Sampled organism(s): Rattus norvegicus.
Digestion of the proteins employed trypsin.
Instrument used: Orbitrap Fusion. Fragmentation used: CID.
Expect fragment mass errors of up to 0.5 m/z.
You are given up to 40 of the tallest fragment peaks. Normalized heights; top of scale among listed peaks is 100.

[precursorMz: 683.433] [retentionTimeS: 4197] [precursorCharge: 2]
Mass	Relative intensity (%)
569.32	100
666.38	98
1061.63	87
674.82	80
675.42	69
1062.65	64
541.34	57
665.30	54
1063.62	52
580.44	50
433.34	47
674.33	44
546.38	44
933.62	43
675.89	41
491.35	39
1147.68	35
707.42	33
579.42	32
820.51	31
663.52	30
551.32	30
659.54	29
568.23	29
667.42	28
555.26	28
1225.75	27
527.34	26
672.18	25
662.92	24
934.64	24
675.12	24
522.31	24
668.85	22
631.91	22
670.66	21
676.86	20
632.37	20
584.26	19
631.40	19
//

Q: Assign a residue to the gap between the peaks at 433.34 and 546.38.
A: Gap of 113.04 observed, consistent with residue mass 113.08 for leucine or isoleucine (L/I).

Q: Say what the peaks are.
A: {"b_1": 433.34, "y_2": 522.31, "b_2": 546.38, "a_3": 631.40, "y_3-H2O": 632.37, "b_3": 659.54, "prec-H2O++": 674.82, "prec-NH3++": 675.42, "y_4": 707.42, "y_5": 820.51, "y_6": 933.62, "y_6 13C": 934.64}

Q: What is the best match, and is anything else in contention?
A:
1. (+304.21)-QILGQAK(+304.21) (prob. 85%)

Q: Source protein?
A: Cytochrome c oxidase subunit NDUFA4 (Ndufa4, A6IDY9), residues 4 to 10.